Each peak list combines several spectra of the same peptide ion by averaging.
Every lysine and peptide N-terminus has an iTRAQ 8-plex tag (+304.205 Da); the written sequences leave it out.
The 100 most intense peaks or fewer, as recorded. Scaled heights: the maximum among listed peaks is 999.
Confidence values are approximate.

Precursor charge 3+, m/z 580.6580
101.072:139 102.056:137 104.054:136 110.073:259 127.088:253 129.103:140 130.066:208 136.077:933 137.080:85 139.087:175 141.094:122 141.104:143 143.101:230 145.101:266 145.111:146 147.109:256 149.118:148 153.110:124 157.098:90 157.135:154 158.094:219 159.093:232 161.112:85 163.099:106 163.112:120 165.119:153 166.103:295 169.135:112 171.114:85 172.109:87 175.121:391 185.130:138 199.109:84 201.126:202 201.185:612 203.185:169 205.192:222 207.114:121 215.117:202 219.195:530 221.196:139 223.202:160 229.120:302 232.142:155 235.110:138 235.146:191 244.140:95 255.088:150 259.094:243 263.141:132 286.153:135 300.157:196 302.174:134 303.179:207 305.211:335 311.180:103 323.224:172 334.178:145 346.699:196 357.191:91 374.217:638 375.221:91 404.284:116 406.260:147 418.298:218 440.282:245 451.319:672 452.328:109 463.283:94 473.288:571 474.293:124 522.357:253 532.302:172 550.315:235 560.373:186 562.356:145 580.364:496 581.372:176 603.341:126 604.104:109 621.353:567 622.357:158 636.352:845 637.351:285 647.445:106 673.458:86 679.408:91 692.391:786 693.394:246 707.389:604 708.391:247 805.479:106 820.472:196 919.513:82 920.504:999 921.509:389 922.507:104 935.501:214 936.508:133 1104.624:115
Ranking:
1) TGSAALDLAYVAAGR [0.99]
Elemental formula: C69[13C]7H126N21[15N]O24
Theoretical neutral mass: 1738.9521 Da
Matched intensity: 55%
Bonds covered: 14 of 14
From protein: Nus factor SuhB (suhB, P0ADG4)
Organism: Escherichia coli
Ions assigned:
- 175.121: y1 +R
- 232.142: y2 +G
- 303.179: y3 +A
- 374.217: y4 +A
- 473.288: y5 +V
- 636.352: y6 +Y
- 707.389: y7 +A
- 820.472: y8 +L
- 935.501: y9 +D
- 406.260: b1 +T
- 463.283: b2 +G
- 550.315: b3 +S
- 621.353: b4 +A
- 692.391: b5 +A
- 805.479: b6 +L
- 920.504: b7 +D
- 1104.624: b9 +LA
- 158.094: y1-NH3
- 215.117: y2-NH3
- 286.153: y3-NH3
- 357.191: y4-NH3
- 532.302: b3-H2O
- 603.341: b4-H2O
- 157.135: int. AL-CO
- 171.114: int. VA
- 185.130: int. AL
- 201.126: int. LD-CO
- 207.114: int. AY-CO
- 229.120: int. LD
- 235.110: int. AY
- 235.146: int. YV-CO
- 263.141: int. YV
- 300.157: int. ALD
- 334.178: int. AYV
- 136.077: Y immonium
- 305.211: intact tag
- 137.080: Y immonium M+1
- 375.221: y4 M+1
- 474.293: y5 M+1
- 622.357: b4 M+1
- 637.351: y6 M+1
- 693.394: b5 M+1
- 708.391: y7 M+1
- 921.509: b7 M+1
- 922.507: b7 M+2
- 936.508: y9 M+1

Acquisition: Species of origin: Escherichia coli. Fragmentation by HCD.